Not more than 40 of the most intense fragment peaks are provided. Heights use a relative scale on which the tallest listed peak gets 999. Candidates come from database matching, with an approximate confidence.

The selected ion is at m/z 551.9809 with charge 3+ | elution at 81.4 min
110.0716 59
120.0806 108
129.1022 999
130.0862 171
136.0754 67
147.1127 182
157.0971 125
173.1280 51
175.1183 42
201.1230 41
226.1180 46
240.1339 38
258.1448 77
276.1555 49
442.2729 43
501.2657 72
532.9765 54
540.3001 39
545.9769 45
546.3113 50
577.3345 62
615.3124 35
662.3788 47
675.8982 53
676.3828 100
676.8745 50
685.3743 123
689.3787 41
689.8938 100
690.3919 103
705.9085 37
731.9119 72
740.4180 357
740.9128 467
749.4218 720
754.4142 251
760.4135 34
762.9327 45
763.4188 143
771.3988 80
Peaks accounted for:
| m/z | ion |
|---|---|
| 129.10 | a2 |
| 130.09 | y1-17 |
| 147.11 | y1 |
| 157.10 | b2 |
| 173.13 | internal SI-28 |
| 201.12 | internal SI |
| 226.12 | b3-18 |
| 258.14 | y2-18 |
| 276.16 | y2 |
| 442.27 | y7(2+) |
| 501.27 | y4 |
| 532.98 | y13(3+) |
| 545.98 | precursor-18(3+) |
| 546.31 | precursor-18(3+) M+1 |
| 577.33 | b10(2+) |
| 689.89 | b12(2+) |
| 690.39 | b12(2+) M+1 |
| 705.91 | y11(2+) |
| 740.42 | y12-18(2+) |
| 740.91 | y12-17(2+) |
| 749.42 | y12(2+) |
| 754.41 | b13(2+) |
| 771.40 | b7 |
Interpretation: GVSIREELLRPQEK
Confidence in the match: 90%
Mods: none | Formula: C71H124N22O23 | Share of listed intensity explained: 79% | Cleavages seen: 7 of 13 | Observed mass: 1652.921 Da

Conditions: The sample is from Mus musculus. Recorded for this sample: genotype: wild type; material: kidney; extract: integral membrane fraction (carbonate-extracted); time: adult. For digestion, trypsin was used.